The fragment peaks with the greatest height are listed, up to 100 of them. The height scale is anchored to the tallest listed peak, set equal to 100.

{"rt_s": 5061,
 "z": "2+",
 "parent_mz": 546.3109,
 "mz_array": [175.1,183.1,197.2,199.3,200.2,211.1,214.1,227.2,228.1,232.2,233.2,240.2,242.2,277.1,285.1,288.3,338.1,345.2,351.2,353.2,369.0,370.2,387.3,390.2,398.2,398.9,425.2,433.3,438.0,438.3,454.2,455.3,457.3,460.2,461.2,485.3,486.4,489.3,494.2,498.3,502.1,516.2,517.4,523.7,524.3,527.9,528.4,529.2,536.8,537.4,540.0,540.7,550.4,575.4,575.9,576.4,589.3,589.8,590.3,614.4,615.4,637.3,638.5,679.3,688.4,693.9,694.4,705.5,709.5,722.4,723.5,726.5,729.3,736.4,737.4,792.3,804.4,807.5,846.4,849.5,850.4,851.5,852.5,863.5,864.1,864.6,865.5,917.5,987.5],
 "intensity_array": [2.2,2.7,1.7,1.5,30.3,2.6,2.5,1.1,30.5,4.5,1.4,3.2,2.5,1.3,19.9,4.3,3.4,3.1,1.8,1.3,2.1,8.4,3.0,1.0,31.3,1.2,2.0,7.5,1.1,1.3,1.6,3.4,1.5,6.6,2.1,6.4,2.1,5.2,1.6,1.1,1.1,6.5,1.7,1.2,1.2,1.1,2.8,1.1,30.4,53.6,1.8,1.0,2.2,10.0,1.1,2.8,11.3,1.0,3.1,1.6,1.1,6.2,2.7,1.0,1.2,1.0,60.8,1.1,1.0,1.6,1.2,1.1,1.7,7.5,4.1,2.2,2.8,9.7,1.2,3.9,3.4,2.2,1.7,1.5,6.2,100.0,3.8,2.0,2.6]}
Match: NIGIGSYVLR - 99%
Monoisotopic mass: 1090.6135 Da; Error: -5.7 ppm; Cleavages seen: 9 of 9; Organism: Prymnesium parvum; Order taken from the database: none
Assigned peaks: 175.1 = y1; 288.3 = y2; 387.3 = y3; 550.4 = y4; 637.3 = y5; 694.4 = y6; 807.5 = y7; 864.6 = y8; 489.3 = y9^2+; 228.1 = b2; 285.1 = b3; 398.2 = b4; 455.3 = b5; 804.4 = b8; 211.1 = b2-NH3; 200.2 = a2; 370.2 = a4 or y3-NH3; 537.4 = precursor-H2O^2+; 638.5 = y5 iso1; 865.5 = y8 iso1

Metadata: The sample was prepared from Prymnesium parvum. Cleavage enzyme: trypsin. Fragment spectra were generated by CID and measured on Orbitrap Fusion. Fragment masses are of low resolution, good to about 0.5 m/z.